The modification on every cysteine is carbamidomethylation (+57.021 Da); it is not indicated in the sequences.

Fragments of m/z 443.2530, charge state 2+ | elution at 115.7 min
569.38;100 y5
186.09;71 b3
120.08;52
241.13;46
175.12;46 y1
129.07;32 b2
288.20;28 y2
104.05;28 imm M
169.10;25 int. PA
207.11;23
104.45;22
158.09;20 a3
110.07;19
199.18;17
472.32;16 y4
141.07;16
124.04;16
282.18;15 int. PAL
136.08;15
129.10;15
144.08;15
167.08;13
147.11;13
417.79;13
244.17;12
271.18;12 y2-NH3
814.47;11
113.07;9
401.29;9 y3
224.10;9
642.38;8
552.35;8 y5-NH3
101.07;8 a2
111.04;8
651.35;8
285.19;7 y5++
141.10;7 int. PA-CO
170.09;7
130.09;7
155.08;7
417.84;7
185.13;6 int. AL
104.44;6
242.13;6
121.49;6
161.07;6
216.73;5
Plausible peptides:
1) AGGMPALLR (confidence 99%)
Modified residues: none
Molecular formula: C38H68N12O10S
Theoretical neutral mass: 884.4902 Da
Bond coverage: 7 of 8
Measured neutral mass: 884.491 Da
Order taken from the database: A1-G2

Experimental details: In terms of species, the sample is from Bordetella bronchiseptica. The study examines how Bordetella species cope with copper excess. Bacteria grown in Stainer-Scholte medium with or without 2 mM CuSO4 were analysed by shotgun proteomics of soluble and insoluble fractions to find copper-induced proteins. Conditions of this sample: material: cells; medium: Stainer-Scholte medium. Proteins were proteolysed with trypsin. The mass spectrometer was Q Exactive.